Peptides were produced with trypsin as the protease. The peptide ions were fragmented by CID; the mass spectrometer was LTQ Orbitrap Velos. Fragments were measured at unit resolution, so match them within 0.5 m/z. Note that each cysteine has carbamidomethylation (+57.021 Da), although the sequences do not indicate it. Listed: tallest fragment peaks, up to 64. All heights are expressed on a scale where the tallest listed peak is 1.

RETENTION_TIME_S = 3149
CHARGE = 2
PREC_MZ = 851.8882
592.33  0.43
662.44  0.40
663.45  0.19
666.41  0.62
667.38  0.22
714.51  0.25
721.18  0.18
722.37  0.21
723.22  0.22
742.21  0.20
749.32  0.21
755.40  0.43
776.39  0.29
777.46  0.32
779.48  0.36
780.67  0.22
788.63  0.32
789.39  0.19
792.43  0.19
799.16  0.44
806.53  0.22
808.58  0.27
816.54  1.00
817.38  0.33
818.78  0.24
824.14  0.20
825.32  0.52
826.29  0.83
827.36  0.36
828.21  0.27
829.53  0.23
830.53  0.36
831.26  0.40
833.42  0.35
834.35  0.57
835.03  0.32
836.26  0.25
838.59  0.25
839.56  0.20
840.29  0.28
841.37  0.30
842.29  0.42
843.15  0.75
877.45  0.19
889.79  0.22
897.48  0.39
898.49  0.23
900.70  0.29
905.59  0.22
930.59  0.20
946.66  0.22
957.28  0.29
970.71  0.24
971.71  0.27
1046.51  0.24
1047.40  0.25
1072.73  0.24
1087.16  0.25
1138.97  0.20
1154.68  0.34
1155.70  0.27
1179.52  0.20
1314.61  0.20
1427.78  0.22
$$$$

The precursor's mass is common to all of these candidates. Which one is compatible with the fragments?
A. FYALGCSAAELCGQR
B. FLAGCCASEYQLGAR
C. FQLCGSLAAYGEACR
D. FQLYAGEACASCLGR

C, sequence FQLCGSLAAYGEACR.

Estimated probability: 99%
Fragment ions: 592.33 -> y5+; 714.51 -> y13++; 755.40 -> y6+; 806.53 -> b7+; 826.29 -> y7+; 827.36 -> y7+ M+1; 843.15 -> precursor-H2O++; 877.45 -> b8+; 897.48 -> y8+; 898.49 -> y8+ M+1; 930.59 -> b9-H2O+; 1154.68 -> y11+; 1155.70 -> y11+ M+1; 1314.61 -> y12+; 1427.78 -> y13+